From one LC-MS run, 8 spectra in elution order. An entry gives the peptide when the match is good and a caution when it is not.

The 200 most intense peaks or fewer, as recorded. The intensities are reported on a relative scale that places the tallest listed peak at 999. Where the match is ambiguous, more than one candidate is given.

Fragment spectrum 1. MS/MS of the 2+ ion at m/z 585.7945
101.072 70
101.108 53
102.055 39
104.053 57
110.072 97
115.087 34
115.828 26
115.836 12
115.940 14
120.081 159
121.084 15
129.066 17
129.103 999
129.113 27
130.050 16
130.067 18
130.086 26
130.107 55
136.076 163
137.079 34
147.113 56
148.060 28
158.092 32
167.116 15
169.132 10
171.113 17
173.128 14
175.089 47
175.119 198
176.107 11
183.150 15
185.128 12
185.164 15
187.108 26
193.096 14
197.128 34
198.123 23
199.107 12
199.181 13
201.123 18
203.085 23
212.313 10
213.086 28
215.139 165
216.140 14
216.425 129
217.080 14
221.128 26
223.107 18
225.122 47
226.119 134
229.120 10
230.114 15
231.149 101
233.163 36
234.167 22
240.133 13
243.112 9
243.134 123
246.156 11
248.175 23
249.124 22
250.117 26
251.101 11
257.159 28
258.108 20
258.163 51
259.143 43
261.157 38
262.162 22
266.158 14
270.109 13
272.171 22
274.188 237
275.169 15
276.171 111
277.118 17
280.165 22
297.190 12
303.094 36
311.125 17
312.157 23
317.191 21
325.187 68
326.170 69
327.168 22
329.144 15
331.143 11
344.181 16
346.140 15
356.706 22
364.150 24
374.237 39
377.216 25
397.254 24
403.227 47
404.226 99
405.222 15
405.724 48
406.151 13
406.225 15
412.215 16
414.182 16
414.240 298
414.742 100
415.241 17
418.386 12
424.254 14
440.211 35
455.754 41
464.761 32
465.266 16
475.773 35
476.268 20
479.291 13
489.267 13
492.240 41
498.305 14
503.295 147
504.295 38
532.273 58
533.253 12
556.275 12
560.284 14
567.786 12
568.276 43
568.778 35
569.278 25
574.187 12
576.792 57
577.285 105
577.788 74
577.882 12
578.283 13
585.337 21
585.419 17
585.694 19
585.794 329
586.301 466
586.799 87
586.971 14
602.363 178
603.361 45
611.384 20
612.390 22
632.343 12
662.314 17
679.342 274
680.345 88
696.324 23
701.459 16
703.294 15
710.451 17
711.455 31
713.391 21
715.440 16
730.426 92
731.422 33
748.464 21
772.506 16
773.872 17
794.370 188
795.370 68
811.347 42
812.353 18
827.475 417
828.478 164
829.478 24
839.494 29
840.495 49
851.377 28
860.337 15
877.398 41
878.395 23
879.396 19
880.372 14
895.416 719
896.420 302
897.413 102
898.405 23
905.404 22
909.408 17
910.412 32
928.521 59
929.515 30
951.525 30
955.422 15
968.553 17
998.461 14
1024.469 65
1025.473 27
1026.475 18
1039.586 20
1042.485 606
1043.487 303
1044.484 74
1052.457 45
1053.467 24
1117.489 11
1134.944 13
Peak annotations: no assignments
Potential peptides: no peptide assigned

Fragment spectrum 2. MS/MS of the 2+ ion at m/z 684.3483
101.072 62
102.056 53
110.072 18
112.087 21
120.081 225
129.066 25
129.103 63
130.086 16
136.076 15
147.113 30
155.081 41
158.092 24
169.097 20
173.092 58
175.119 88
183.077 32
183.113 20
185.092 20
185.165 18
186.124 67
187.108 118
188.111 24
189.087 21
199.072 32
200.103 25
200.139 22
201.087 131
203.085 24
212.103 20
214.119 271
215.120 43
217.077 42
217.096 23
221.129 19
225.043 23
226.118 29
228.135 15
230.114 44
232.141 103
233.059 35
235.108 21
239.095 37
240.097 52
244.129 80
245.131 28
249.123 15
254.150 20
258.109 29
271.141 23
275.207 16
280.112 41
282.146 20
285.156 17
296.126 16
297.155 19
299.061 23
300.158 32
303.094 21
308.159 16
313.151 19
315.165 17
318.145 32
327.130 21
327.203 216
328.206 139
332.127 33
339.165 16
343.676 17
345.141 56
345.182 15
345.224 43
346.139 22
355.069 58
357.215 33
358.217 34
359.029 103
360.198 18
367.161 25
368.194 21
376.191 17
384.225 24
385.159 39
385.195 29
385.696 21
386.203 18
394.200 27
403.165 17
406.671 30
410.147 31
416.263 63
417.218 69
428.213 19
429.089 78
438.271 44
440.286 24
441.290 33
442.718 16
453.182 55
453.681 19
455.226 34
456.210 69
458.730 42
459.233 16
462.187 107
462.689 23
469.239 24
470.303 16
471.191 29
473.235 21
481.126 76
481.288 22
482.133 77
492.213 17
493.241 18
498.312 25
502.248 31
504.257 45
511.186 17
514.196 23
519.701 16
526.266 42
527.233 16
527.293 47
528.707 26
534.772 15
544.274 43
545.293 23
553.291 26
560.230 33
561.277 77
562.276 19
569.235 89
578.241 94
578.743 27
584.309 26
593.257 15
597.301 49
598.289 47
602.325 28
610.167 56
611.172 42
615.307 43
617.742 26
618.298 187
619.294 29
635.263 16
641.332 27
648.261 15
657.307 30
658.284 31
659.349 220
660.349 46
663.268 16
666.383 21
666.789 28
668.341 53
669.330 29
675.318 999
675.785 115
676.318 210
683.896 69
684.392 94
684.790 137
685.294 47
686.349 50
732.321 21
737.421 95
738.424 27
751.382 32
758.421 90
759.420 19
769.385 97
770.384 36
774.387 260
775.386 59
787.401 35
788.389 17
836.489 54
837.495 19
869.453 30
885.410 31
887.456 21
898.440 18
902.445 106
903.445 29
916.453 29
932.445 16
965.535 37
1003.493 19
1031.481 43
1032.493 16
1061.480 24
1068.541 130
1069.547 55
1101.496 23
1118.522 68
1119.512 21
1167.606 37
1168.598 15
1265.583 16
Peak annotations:
ion	m/z
y1 +K	147.113
y2 +K	275.207
y3 +Y	438.271
y5 +LD	666.383
y6 +A	737.421
y7 +V	836.489
y8 +E	965.535
y9 +C	1068.541
y9++	534.772
y10 +V	1167.606
y10++	584.309
b2 +EA	201.087
b3 +V	300.158
b4 +C	403.165
y1-H2O	129.103
y1-NH3	130.086
y9-NH3++	526.266
b2-H2O	183.077
b3-H2O	282.146
b4-H2O	385.159
b5-H2O	514.196
a1	102.056
a2	173.092
Imm-Y	136.076
y6 iso1	738.424
y7 iso1	837.495
y9 iso1	1069.547
Potential peptides:
1. EAVCEVALDYKK, probability 0.90
Modified residues: none
Species: Homo sapiens

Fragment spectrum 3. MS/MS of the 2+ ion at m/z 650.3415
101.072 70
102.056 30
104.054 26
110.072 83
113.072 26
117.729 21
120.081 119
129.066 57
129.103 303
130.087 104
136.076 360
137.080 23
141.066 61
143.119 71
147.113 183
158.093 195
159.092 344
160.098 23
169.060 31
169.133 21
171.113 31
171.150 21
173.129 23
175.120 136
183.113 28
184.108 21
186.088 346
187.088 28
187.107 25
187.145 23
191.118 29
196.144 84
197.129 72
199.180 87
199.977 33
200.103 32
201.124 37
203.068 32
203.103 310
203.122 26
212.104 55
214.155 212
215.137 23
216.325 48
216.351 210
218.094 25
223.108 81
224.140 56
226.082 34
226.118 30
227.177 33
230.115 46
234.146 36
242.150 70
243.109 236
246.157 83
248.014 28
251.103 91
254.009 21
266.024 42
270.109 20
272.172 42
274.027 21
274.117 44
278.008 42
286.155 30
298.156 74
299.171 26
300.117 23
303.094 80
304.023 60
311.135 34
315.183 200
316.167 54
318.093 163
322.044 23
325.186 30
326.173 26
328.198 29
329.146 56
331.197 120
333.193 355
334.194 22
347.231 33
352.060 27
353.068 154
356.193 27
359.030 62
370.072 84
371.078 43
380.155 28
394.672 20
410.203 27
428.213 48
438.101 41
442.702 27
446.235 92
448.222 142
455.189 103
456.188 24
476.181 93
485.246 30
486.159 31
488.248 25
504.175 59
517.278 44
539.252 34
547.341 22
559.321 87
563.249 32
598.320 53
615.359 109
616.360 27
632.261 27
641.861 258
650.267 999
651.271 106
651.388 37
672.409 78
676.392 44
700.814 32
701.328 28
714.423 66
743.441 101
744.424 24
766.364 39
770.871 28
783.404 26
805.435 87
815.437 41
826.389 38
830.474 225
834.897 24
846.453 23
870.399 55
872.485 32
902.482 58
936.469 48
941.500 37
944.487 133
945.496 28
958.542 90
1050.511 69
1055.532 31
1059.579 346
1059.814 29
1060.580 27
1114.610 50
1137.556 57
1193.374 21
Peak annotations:
ion	m/z
y2 +PS	203.103
y3 +K	331.197
y4 +W	517.278
y7 +AQV	815.437
y8 +E	944.487
b2 +NA	186.088
b3 +G	243.109
b4 +I	356.193
b8	783.404
b2-NH3	169.060
b3-NH3	226.082
b6-NH3	539.252
a2	158.093
a4	328.198
internal AGI	242.150
internal AQV	299.171
internal EAQ-H2O	311.135
internal EAQ	329.146
internal EAQV	428.213
Imm-Q	101.072
Imm-E	102.056
Imm-W	159.092
Imm-W iso1	160.098
y8 iso1	945.496
Potential peptides:
1. NAGIEAQVWKPS, probability 0.99
Modified residues: none
Species: Homo sapiens

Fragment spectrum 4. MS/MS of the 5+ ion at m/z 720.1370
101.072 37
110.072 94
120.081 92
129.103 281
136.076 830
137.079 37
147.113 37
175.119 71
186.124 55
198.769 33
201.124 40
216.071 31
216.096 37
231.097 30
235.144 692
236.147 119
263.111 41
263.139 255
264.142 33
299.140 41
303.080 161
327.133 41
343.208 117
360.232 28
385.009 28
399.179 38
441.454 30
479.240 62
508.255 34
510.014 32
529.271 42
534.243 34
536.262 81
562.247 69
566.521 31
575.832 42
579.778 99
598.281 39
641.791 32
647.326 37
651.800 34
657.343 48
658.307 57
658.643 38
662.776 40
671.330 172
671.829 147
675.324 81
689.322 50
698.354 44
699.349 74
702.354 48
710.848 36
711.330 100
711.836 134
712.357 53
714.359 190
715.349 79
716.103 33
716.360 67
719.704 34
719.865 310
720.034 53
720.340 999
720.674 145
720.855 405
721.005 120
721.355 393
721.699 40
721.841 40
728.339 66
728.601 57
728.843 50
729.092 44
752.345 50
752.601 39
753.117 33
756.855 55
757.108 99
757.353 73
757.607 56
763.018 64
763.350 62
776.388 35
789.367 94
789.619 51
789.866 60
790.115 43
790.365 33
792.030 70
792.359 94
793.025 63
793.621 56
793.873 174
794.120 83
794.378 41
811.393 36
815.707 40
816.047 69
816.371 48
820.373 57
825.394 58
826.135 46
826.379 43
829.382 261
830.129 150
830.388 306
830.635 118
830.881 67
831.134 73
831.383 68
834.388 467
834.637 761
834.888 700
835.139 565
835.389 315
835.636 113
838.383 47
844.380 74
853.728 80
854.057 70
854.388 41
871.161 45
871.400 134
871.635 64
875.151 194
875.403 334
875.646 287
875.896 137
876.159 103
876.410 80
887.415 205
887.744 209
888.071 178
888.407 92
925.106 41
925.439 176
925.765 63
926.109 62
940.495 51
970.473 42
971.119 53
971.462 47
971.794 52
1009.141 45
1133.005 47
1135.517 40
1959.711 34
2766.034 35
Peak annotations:
ion	m/z
y1 +R	175.119
y3 +PA	343.208
y5 +GE	529.271
y7 +GQ	714.359
y8 +N[+0.9840]	829.382
y9++ +K	479.240
y11++ +GG	536.262
y12++ +S	579.778
y16++	752.345
y18++ +PS	844.380
y20+++ +ER	658.307
y22+++ +QW	763.018
y23+++ +S	792.030
y24+++ +A	815.707
y25+++ +N	853.728
y26+++ +T	887.415
y27+++ +I	925.106
b2 +VY	263.139
b9-NH3	1135.517
b12-NH3++	711.330
a2	235.144
internal FNH	399.179
Imm-Q	101.072
Imm-H	110.072
Imm-F	120.081
Imm-Y	136.076
Imm-Y iso1	137.079
a2 iso1	236.147
b2 iso1	264.142
y20+++ iso1	658.643
b12-NH3++ iso1	711.836
y22+++ iso1	763.350
y23+++ iso1	792.359
y24+++ iso1	816.047
y25+++ iso1	854.057
y25+++ iso2	854.388
y26+++ iso1	887.744
y26+++ iso2	888.071
y26+++ iso3	888.407
Potential peptides:
1. VYYFNHITNASQWERPSGNSSSGGKN[+0.9840]GQGEPAR, probability 0.95
Modified residues: deamidation on N26
Species: Homo sapiens

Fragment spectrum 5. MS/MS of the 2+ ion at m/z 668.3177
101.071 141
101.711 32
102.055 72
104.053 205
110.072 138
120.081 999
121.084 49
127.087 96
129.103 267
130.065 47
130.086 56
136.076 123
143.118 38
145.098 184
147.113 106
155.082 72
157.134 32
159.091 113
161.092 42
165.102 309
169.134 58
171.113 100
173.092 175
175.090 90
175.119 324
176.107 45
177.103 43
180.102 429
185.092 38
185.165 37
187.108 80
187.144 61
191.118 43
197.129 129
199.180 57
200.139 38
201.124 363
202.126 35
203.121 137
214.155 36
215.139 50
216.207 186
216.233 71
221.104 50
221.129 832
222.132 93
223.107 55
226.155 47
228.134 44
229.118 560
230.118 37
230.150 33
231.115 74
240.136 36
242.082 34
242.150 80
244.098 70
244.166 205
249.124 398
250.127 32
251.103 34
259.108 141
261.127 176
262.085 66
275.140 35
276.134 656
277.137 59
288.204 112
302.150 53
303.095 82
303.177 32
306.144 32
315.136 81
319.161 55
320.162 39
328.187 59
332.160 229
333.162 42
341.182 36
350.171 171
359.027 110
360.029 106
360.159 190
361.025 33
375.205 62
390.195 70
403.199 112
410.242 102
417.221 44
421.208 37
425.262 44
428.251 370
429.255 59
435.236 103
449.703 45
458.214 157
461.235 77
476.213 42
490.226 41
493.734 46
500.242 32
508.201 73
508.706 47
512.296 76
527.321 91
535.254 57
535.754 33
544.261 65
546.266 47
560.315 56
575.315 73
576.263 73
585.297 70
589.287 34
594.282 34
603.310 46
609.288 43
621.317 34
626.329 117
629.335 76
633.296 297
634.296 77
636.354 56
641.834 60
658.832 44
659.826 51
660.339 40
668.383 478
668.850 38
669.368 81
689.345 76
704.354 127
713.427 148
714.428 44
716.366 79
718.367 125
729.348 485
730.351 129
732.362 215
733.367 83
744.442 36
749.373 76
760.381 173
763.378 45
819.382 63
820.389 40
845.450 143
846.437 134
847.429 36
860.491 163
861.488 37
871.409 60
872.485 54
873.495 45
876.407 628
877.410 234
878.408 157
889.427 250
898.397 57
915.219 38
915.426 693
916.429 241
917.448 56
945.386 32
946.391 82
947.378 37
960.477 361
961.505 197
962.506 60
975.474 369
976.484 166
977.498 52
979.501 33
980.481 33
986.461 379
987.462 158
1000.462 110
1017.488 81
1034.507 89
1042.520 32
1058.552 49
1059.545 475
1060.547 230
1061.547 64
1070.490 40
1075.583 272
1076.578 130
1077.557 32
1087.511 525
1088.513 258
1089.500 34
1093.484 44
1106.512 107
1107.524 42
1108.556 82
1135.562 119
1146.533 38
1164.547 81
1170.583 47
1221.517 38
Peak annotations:
ion	m/z
y1 +R	175.119
y2 +L	288.204
y3 +H	425.262
y4 +S	512.296
y6 +CN	729.348
y7 +W	915.426
y7++	458.214
y8 +A	986.461
y8++	493.734
y9 +T	1087.511
y9++	544.261
b2 +TF	249.124
b3 +T	350.171
b4 +A	421.208
y7-NH3	898.397
y7-NH3++	449.703
y9-NH3	1070.490
y9-H2O++	535.254
b2-H2O	231.115
b3-H2O	332.160
b4-H2O	403.199
a2	221.129
internal FTA-H2O	302.150
internal FTA	320.162
Imm-H	110.072
Imm-F	120.081
Imm-W	159.091
Imm-F iso1	121.084
a2 iso1	222.132
b2 iso1	250.127
b3-H2O iso1	333.162
y9-H2O++ iso1	535.754
y6 iso1	730.351
y7 iso1	916.429
y8 iso1	987.462
y9 iso1	1088.513
Potential peptides:
1. TFTAWCNSHLR, probability 0.99
Modified residues: none

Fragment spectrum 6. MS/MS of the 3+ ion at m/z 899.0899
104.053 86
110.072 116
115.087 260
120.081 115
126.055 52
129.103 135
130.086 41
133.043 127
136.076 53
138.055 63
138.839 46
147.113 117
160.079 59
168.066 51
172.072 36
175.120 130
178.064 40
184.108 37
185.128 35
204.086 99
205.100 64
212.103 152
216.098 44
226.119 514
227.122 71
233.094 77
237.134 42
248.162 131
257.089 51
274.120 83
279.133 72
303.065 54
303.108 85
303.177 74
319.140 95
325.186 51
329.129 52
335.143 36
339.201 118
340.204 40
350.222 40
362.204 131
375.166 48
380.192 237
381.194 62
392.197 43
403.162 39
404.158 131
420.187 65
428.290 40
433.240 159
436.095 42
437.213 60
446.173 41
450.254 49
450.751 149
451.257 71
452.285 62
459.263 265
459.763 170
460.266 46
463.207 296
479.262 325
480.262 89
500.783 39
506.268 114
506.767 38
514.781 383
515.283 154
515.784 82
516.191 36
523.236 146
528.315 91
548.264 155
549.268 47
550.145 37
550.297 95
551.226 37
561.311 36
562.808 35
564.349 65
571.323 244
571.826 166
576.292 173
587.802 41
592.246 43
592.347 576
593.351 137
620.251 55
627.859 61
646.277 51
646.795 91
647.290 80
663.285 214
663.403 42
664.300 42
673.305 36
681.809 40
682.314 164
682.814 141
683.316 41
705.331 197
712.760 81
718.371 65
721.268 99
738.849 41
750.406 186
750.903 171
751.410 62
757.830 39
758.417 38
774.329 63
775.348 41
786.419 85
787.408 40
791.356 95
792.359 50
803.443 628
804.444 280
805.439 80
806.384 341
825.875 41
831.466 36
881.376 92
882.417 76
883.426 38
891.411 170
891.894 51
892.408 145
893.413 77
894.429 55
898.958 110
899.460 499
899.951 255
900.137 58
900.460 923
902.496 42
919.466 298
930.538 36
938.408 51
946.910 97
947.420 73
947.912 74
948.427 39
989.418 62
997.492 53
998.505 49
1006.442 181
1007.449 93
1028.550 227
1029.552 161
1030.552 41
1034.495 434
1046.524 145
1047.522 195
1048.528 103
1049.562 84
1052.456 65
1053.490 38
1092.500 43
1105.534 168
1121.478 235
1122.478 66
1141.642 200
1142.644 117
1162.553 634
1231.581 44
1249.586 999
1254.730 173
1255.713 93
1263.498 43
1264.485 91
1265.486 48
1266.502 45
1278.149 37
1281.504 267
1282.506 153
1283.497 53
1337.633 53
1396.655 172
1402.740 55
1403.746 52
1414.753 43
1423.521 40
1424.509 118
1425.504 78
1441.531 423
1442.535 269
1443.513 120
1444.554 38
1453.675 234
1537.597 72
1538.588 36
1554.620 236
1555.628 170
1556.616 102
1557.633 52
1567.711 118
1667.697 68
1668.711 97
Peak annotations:
ion	m/z
y1 +K	147.113
y2 +T	248.162
y3 +N	362.204
y4 +A	433.240
y5 +D	548.264
y7 +QN[+0.9840]	791.356
y9 +NT	1006.442
y10 +D	1121.478
y11 +C[+57.0215]	1281.504
y12 +C[+57.0215]	1441.531
y12++	721.268
y13 +L	1554.620
y14 +L	1667.697
y16++ +PQ	946.910
y18++ +PN	1052.456
b3 +LEH	380.192
b4 +V	479.262
b5 +L	592.347
b7 +PN	803.443
b8++ +P	450.751
b9 +Q	1028.550
b9++	514.781
b10 +L	1141.642
b10++	571.323
b11 +L	1254.730
b11++	627.859
b12 +C[+57.0215]	1414.753
y1-H2O	129.103
y1-NH3	130.086
y6-NH3	646.277
y7-NH3	774.329
y9-NH3	989.418
y11-H2O	1263.498
y11-NH3	1264.485
y12-H2O	1423.521
y12-NH3	1424.509
y12-NH3++	712.760
y13-NH3	1537.597
y16-NH3++	938.408
b7-NH3	786.419
b9-NH3++	506.268
b10-NH3++	562.808
a5	564.349
internal PN-CO	184.108
internal PN	212.103
internal NT	216.098
internal PQ	226.119
internal HV	237.134
internal LC[+57.0215]	274.120
internal LPN	325.186
internal PQL	339.201
internal HVL	350.222
internal C[+57.0215]C[+57.0215]D	436.095
internal PNPQ	437.213
internal PQLL	452.285
internal PNPQL	550.297
Imm-H	110.072
Imm-C(cam)	133.043
internal PQ iso1	227.122
internal PQL iso1	340.204
b3 iso1	381.194
b8++ iso1	451.257
b4 iso1	480.262
b9-NH3++ iso1	506.767
b9++ iso1	515.283
b9++ iso2	515.784
y5 iso1	549.268
b10++ iso1	571.826
b5 iso1	593.351
y7 iso1	792.359
b7 iso1	804.444
y16++ iso1	947.420
y9 iso1	1007.449
b9 iso1	1029.552
b9 iso2	1030.552
y10 iso1	1122.478
b10 iso1	1142.644
y11-NH3 iso1	1265.486
y11 iso1	1282.506
y12-NH3 iso1	1425.504
y12 iso1	1442.535
y13-NH3 iso1	1538.588
y13 iso1	1555.628
y14 iso1	1668.711
Potential peptides:
1. LEHVLPNPQLLC[+57.0215]C[+57.0215]DNTQN[+0.9840]DANTK, probability 0.98
Modified residues: carbamidomethylation on C12, carbamidomethylation on C13 and deamidation on N18
Species: Homo sapiens

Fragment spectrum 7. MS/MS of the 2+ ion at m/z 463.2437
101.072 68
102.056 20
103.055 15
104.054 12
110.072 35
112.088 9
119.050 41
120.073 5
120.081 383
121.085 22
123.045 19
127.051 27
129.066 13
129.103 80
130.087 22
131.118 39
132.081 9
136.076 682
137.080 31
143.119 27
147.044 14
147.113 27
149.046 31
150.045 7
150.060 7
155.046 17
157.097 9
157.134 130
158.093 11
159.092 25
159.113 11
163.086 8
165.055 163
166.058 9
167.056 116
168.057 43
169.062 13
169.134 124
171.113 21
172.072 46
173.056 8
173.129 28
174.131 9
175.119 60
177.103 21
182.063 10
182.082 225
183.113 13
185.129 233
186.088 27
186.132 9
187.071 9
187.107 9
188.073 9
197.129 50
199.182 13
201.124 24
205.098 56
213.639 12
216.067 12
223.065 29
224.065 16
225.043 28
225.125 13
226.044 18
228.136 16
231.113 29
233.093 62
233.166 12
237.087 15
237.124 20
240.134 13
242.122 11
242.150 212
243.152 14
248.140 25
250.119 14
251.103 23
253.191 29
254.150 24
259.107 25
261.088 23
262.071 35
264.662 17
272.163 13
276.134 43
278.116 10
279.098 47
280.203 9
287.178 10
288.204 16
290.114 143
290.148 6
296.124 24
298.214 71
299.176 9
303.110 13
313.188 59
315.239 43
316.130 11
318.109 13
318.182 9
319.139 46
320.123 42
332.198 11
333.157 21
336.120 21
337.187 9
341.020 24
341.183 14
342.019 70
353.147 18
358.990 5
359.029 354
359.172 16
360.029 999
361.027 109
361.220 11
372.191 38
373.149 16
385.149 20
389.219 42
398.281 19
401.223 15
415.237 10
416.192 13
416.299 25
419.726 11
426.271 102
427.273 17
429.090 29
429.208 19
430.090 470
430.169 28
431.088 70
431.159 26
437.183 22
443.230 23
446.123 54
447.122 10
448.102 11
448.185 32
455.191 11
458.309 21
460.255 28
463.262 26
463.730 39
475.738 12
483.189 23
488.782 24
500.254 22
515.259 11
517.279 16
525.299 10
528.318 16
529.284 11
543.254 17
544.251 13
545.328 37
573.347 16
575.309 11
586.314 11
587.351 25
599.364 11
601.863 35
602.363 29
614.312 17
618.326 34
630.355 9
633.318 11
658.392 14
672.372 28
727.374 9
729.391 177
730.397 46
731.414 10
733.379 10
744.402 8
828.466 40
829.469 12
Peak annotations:
ion	m/z
y1 +Y	182.082
y2 +N	296.124
y3 +G	353.147
b2 +LA	185.129
b3 +I	298.214
b4 +Q	426.271
b5 +F	573.347
b7 +GN	744.402
y2-H2O	278.116
y2-NH3	279.098
y3-NH3	336.120
y4-NH3	483.189
b3-H2O	280.203
b7-NH3	727.374
a2	157.134
a4	398.281
internal AIQ	313.188
internal FGN	319.139
internal QFG	333.157
internal IQF	389.219
internal AIQF	460.255
Imm-Q	101.072
Imm-F	120.081
Imm-Y	136.076
Imm-F iso1	121.085
Imm-Y iso1	137.080
b2 iso1	186.132
b4 iso1	427.273
Potential peptides:
1. LAIQFGNY, probability 0.75
2. anything else, probability 0.25

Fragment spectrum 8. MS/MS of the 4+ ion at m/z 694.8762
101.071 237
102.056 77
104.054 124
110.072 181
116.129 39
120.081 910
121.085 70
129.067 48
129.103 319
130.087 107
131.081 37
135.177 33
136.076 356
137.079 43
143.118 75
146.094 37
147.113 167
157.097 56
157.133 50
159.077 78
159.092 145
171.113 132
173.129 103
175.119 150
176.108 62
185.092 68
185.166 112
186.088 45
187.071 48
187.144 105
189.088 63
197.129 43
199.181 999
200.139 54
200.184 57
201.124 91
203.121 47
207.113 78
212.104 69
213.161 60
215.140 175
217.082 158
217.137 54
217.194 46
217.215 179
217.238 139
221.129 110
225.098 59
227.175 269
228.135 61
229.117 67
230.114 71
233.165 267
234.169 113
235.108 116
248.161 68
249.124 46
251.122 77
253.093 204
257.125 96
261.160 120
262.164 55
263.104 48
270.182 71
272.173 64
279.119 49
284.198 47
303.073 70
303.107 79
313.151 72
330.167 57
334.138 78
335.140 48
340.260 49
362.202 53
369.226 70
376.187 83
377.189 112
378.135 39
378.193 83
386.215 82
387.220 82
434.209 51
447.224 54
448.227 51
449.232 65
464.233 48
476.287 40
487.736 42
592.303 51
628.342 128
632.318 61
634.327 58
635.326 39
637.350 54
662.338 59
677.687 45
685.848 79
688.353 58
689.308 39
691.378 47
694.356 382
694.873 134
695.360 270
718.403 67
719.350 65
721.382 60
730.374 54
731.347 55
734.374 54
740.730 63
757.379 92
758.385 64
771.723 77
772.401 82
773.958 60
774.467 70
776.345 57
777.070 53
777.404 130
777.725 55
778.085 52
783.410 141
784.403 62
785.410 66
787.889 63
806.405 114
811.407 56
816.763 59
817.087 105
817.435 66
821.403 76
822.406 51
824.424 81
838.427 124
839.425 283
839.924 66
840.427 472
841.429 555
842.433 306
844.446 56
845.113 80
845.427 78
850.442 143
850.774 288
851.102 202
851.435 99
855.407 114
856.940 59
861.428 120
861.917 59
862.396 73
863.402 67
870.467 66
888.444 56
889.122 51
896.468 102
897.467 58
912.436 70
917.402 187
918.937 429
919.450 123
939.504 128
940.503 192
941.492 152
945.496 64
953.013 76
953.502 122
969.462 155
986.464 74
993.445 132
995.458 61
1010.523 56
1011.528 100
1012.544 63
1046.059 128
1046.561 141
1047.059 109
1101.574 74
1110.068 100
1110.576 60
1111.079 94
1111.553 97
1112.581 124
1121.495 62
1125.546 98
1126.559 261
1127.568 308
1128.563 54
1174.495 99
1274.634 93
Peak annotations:
ion	m/z
y1 +K	147.113
y2 +T	248.161
y3 +N	362.202
y6 +TMH	731.347
y7 +M	862.396
y8 +M	993.445
y9 +Q	1121.495
y12++ +TSK	719.350
y15++ +IKL	896.468
y16++ +L	953.013
y17++ +W	1046.059
y18++ +Q	1110.068
y20+++ +TQ	816.763
y21+++ +T	850.442
b2 +LI	227.175
y1-H2O	129.103
y1-NH3	130.087
y18-NH3++	1101.574
a2	199.181
Imm-Q	101.071
Imm-M	104.054
Imm-H	110.072
Imm-W	159.092
a2 iso1	200.184
y21+++ iso1	850.774
y21+++ iso2	851.102
y21+++ iso3	851.435
y7 iso1	863.402
y17++ iso1	1046.561
y17++ iso2	1047.059
y18++ iso1	1110.576
y18++ iso2	1111.079
Potential peptides:
1. LITTQQWLIKLTSKQMMTMHNTK selected as M+1, probability 0.90
Modified residues: none
Species: Homo sapiens

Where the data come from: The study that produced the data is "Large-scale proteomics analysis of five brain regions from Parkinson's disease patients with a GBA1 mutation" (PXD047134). Species: Homo sapiens. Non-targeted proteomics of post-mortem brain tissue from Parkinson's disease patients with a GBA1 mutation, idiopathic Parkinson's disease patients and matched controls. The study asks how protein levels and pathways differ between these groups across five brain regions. Tissue lysed in 5% SDS, S-Trap digestion with trypsin, nanoUPLC C18 (T3 HSS) 150 min gradient, Q Exactive HFX, data-dependent acquisition Top20. Conditions of this sample: material: brain tissue; clinical group: idiopathic Parkinson's disease. Protein cleavage by trypsin. Acquired with HCD fragmentation.